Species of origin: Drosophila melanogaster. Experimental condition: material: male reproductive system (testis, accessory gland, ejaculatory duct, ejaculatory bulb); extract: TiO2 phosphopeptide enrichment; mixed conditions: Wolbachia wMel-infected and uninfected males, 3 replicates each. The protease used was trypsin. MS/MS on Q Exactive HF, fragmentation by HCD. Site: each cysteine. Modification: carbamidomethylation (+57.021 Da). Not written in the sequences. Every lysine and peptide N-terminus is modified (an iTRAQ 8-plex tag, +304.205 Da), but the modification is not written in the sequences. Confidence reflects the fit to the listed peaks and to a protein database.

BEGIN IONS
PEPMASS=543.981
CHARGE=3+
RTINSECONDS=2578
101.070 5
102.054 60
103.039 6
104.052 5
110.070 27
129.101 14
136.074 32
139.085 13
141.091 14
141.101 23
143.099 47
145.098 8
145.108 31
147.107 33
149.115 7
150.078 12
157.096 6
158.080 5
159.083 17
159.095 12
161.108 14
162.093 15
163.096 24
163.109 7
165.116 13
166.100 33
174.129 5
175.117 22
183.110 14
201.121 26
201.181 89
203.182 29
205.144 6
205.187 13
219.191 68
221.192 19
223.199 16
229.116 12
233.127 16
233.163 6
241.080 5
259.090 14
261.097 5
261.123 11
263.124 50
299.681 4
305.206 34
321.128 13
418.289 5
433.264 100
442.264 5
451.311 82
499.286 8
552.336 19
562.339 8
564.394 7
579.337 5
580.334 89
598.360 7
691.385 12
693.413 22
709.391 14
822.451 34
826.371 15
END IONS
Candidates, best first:
1) QFIEVEEK | confident, 99%
Mods: only the fixed ones
Chemical formula: C60[13C]14H120N16[15N]2O22
Bonds covered: 6 of 7
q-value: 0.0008
Source protein: arginine kinase (Argk3, Q9VF23)
Species: Drosophila melanogaster
Residues the ladder does not order: none
Peaks accounted for:
  101.070 Imm-Q
  102.054 Imm-E
  305.206 intact tag
  433.264 b1
  451.311 y1
  552.336 a2
  562.339 y2-H2O
  580.334 b2
  691.385 y3-H2O
  693.413 b3
  709.391 y3
  822.451 b4